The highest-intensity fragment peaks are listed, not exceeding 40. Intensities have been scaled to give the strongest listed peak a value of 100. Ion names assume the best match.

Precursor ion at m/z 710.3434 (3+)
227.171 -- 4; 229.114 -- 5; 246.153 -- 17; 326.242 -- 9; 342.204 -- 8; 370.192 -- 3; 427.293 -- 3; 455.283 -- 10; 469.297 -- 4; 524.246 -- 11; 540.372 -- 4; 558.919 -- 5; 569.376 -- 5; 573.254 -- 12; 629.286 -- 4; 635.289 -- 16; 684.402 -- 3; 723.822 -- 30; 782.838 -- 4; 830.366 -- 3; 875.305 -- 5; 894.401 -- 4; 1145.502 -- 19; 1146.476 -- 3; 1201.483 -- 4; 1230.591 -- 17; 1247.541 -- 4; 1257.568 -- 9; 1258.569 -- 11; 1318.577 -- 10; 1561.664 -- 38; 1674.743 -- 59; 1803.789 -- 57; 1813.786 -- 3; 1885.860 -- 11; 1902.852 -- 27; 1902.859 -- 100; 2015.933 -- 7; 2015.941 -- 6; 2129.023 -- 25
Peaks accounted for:
ion	m/z
y2	246.15
y4	524.25
y10	1247.54
y11	1318.58
y13²⁺	723.82
y14	1561.66
y15	1674.74
y16	1803.79
y17	1902.86
y18	2015.94
b3	326.24
b4	455.28
a4	427.29
p	2129.02
int. IVE	342.20
Best hit: LIVELDGAAHEGREDYDAR (confidence 0.99)
Modified residues: none
Formula: C90H141N27O33
Monoisotopic mass: 2128.0185 Da
Bonds covered: 10 of 18
Residues whose order the peaks leave open: G7-A8, H10-D15, Y16-D17, A18-R19

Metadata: Taxon: Caulobacter vibrioides NA1000. Conditions of this sample: strain: NA1000; material: whole cells. The digesting enzyme was trypsin. Analysis was carried out on timsTOF Pro.